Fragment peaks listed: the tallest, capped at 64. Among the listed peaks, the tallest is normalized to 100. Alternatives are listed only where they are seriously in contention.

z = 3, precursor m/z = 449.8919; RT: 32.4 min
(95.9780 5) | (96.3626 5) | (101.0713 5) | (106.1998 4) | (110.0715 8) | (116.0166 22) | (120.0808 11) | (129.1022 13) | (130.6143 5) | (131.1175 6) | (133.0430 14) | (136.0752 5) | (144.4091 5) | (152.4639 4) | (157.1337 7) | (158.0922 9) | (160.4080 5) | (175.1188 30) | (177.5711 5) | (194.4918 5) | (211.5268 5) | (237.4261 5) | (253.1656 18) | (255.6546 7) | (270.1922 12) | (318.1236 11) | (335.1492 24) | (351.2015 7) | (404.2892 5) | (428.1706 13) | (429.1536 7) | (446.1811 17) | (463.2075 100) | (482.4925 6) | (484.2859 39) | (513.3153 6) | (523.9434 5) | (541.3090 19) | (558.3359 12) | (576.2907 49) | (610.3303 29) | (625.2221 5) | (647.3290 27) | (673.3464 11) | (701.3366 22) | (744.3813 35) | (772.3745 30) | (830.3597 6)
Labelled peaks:
101.0713	imm(Q)
133.0430	imm(C(cam))
158.0922	y1-NH3
175.1188	y1
253.1656	b2-NH3
270.1922	b2
318.1236	y2-NH3
335.1492	y2
446.1811	y3-NH3
463.2075	y3
484.2859	b4
513.3153	a5
541.3090	b5
576.2907	y4
647.3290	y5
673.3464	a6
701.3366	b6
744.3813	a7
772.3745	b7
Ranked matches:
1. IRVN[+0.9840]GC[+57.0215]AIQC[+57.0215]R: 0.98
Modifications: deamidation on N4, carbamidomethylation on C6 and carbamidomethylation on C10
Elemental formula: C53H94N20O17S2
Calculated monoisotopic mass: 1346.6547 Da
Precursor mass error: -0.6 ppm
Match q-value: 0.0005
Protein's organism: Sparus aurata
Stretches of unproven order: I1-R2, V3-N4

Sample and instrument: organism=Sparus aurata. Conditions of this sample: material: liver; trial: net handling; time: 45 days. Peptides were produced with trypsin as the protease. The instrument used was Q Exactive.